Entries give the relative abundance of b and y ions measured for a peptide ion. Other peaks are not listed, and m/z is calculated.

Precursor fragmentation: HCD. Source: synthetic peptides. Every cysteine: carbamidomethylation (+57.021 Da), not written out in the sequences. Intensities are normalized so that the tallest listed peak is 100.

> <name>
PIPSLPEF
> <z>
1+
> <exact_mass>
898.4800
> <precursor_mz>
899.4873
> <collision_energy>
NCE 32
# m/z	int	label
802.435	2	y7
689.350	33	y6
508.313	11	b5
505.266	14	y4
395.229	23	b4
392.182	100	y3
308.197	4	b3
295.129	4	y2
211.144	20	b2

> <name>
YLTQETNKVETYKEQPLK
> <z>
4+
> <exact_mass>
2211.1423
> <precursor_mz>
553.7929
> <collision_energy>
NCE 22
# m/z	int	label
683.700	16	y17+++
646.006	100	y16+++
612.323	4	y15+++
277.155	13	b2

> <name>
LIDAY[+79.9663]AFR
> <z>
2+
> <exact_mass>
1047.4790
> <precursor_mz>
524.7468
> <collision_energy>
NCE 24
# m/z	int	label
935.402	6	y7
822.318	100	y6
707.291	12	y5
636.254	7	y4
468.205	6	y7++
413.239	1	b4
411.663	5	y6++
393.224	2	y3
342.202	6	b3
322.187	1	y2
227.175	23	b2
175.119	1	y1

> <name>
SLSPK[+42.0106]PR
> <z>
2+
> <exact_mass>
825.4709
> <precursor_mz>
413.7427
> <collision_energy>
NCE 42
# m/z	int	label
626.362	88	y5
539.330	100	y4
442.277	34	y3
313.685	5	y5++
288.155	4	b3
272.172	65	y2
270.169	60	y4++
201.123	43	b2
175.119	27	y1

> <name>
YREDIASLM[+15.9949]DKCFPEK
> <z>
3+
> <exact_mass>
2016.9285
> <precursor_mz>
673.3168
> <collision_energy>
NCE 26
# m/z	int	label
1210.541	29	b10
1095.514	7	b9
1070.464	38	y8
948.479	35	b8
936.419	78	b15++
923.429	60	y7
871.897	15	b14++
849.889	16	y14++
835.394	74	b7
823.371	94	b13++
808.402	21	y6
785.368	17	y13++
749.837	36	b12++
748.362	50	b6
727.855	33	y12++
680.307	45	y5
677.325	38	b5
671.312	8	y11++
669.822	13	b11++
635.794	39	y10++
592.278	51	y9++
564.241	41	b4
548.261	5	b9++
535.736	35	y8++
520.277	22	y4
462.218	17	y7++
418.201	8	b7++
404.705	51	y6++
373.208	100	y3
276.155	9	y2
147.113	76	y1

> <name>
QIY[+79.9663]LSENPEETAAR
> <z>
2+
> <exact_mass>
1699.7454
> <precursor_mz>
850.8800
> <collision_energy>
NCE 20
# m/z	int	label
1459.610	22	y12
1216.580	26	y11
1103.496	52	y10
1016.464	17	y9
928.381	19	b7
887.422	56	y8
814.338	11	b6
773.379	100	y7
730.309	5	y12++
598.264	20	b4
547.283	10	y5
485.180	14	b3
418.241	24	y4
317.193	16	y3
246.156	10	y2
242.150	15	b2
175.119	11	y1

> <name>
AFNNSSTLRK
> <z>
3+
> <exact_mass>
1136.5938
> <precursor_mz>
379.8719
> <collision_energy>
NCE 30
# m/z	int	label
919.496	10	y8
805.453	43	y7
691.410	100	y6
604.378	79	y5
533.786	26	y9++
517.346	48	y4
460.251	61	y8++
416.298	25	y3
403.230	30	y7++
346.208	12	y6++
333.156	100	b3
303.214	22	y2
302.692	5	y5++
259.176	3	y4++
219.113	21	b2
208.653	72	y3++
147.113	42	y1

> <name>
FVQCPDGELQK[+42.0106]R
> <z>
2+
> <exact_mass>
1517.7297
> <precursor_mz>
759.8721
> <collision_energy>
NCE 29
# m/z	int	label
1272.600	11	y10
1144.542	35	y9
984.511	100	y8
887.458	8	y7
772.431	19	y6
715.410	2	y5
636.804	5	y10++
586.367	9	y4
572.774	14	y9++
535.233	7	b4
492.759	14	y8++
473.283	5	y3
375.203	24	b3
345.224	3	y2
247.144	14	b2
175.119	3	y1

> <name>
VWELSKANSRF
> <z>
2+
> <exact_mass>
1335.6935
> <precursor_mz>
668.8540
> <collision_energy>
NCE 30
# m/z	int	label
1051.553	85	y9
922.510	59	y8
809.426	100	y7
722.394	44	y6
619.320	81	y10++
615.314	7	b5
594.299	63	y5
586.315	19	b10++
528.282	7	b4
526.280	44	y9++
523.262	19	y4
461.759	22	y8++
415.198	67	b3
409.219	4	y3
405.217	7	y7++
322.187	4	y2
286.155	89	b2
166.086	52	y1

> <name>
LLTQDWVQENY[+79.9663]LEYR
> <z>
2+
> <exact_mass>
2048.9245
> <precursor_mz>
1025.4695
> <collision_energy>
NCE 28
# m/z	int	label
1823.764	11	y13
1594.657	46	y11
1479.630	57	y10
1293.551	100	y9
1194.483	47	y8
1066.424	33	y7
984.515	6	b8
937.382	48	y6
912.385	8	y13++
861.862	3	y12++
856.456	13	b7
823.339	17	y5
757.388	13	b6
647.279	2	y9++
580.309	19	y4
571.309	16	b5
467.225	16	y3
456.282	6	b4
338.182	32	y2
328.223	9	b3
227.175	29	b2
175.119	14	y1

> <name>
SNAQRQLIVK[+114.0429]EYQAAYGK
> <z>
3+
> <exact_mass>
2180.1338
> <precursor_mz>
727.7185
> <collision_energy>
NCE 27
# m/z	int	label
1270.643	50	y10
1171.574	61	y9
1010.574	100	b9
990.537	28	y16++
989.511	12	b16++
955.018	13	y15++
929.436	85	y8
911.506	96	b8
800.394	62	y7
798.422	55	b7
685.338	12	b6
637.330	21	y6
635.825	33	y10++
626.860	19	b10++
586.291	28	y9++
509.272	27	y5
456.257	15	b8++
438.235	16	y4
399.714	25	b7++
367.198	27	y3
343.172	14	b6++
273.119	6	b3
204.134	39	y2
202.082	14	b2
147.113	17	y1

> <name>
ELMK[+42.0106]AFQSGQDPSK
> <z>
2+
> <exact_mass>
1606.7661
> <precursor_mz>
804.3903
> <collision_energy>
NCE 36
# m/z	int	label
1234.606	7	y11
1064.501	43	y10
993.464	32	y9
846.395	6	y8
718.337	32	y7
631.305	23	y6
446.225	21	y4
331.198	100	y3
243.134	33	b2
234.145	25	y2
147.113	26	y1